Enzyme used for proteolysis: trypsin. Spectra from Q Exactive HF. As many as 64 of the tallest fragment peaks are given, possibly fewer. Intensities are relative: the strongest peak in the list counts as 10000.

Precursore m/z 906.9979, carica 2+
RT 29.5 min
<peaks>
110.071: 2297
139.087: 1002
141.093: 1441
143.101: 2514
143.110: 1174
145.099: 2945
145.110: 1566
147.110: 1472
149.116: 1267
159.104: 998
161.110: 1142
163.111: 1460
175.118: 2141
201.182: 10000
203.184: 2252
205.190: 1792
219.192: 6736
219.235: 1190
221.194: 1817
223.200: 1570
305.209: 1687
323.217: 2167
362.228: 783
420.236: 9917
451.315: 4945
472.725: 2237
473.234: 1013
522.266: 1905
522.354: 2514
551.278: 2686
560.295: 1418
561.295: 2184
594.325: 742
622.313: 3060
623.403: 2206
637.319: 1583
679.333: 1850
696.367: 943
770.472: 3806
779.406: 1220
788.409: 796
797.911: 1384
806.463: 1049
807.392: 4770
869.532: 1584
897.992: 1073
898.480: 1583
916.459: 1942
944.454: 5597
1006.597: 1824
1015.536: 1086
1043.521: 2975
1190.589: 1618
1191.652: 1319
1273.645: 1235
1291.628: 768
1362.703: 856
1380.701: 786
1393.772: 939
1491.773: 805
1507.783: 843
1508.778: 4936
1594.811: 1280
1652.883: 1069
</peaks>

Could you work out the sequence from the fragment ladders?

The precursor m/z of 906.9979 at charge 2+ translates to a neutral mass of 1811.981 Da.

The y series goes from the C-terminus, and its starting value is water plus a proton (19.018):
y1 451.315: +432.297 = K(+304.21)
y2 522.354: +71.039 = A
y3 623.403: +101.049 = T
y4 770.472: +147.069 = F
y5 869.532: +99.060 = V
y6 1006.597: +137.065 = H
y ion 1393.772: +387.175 = a gap, not read here
End of the y ladder to MH+: 419.22 = D with the terminal +304.21

b fragments, read from the N-terminus, starting with one proton (1.007):
b1 420.236: +419.229 = D with the terminal +304.21
b2 551.278: +131.042 = M
b3 622.313: +71.035 = A
b4 679.333: +57.020 = G
b5 807.392: +128.059 = Q
b6 944.454: +137.062 = H
b7 1043.521: +99.067 = V
b8 1190.589: +147.068 = F
b9 1291.628: +101.039 = T
From the last b ion up to MH+ less water: 503.35 = maybe A + K(+304.21); order not shown

The peptide comes out as (itraq8)-DMAGQHVFTAK(itraq8), calculated mass 1811.981 Da.

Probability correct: 0.99
Explained peaks:
imm(H) 110.071
b1 420.236
y1 451.315
b6 2+ 472.725
b7 2+ 522.266
y2 522.354
b2 551.278
a3 594.325
b3 622.313
y3 623.403
b9-H2O 2+ 637.319
b4 679.333
y4 770.472
b5 807.392
y5 869.532
precursor-H2O 2+ 897.992
precursor-NH3 2+ 898.480
a6 916.459
b6 944.454
y6 1006.597
b7 1043.521
b8 1190.589
b9-H2O 1273.645
b9 1291.628
y10 1393.772